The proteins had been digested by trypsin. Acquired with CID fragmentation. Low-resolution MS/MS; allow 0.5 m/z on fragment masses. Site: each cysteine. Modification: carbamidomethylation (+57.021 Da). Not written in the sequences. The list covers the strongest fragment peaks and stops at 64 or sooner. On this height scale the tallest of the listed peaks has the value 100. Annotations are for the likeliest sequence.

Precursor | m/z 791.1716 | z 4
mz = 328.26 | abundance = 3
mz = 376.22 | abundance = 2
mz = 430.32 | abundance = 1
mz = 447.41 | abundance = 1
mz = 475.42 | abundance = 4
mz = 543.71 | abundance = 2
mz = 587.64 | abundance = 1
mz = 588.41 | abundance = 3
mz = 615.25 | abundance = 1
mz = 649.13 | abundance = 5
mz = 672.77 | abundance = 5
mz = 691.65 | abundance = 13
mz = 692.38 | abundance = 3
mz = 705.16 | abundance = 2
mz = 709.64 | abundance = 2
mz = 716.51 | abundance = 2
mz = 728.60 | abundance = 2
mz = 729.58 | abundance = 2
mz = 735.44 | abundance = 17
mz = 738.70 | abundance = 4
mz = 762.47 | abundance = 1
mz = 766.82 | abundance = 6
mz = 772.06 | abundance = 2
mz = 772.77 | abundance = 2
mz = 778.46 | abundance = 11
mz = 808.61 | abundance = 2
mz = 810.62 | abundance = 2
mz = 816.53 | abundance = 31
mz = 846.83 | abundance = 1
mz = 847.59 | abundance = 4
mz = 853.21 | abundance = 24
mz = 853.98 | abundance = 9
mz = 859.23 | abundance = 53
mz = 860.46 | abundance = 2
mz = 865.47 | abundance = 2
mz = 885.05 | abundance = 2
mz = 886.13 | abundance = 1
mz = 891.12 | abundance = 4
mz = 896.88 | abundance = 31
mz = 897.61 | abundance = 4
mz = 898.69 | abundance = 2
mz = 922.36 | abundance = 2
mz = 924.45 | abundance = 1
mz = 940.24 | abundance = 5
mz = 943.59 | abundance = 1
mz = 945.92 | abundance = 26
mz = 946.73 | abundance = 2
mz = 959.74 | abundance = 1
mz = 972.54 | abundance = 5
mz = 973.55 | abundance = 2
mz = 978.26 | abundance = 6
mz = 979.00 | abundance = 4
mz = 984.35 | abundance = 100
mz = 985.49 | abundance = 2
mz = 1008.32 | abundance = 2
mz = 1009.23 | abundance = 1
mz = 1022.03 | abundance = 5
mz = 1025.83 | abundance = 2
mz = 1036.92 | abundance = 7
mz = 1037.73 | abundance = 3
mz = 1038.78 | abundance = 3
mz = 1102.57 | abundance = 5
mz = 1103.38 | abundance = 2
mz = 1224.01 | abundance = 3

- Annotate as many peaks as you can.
  328.26,b3
475.42,b4
588.41,b5
691.65,y20+++
728.60,y7
735.44,y21+++
778.46,y22+++
808.61,y15++
816.53,y23+++
853.21,y24-H2O+++ or y24-NH3+++
859.23,y24+++
896.88,y25+++
922.36,y17++
945.92,y26+++
972.54,y18++
1036.92,y20++
1038.78,b18++

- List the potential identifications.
    VIDFLQNEMGATNIRFPETSGIGIKPVSK (prob. 99%)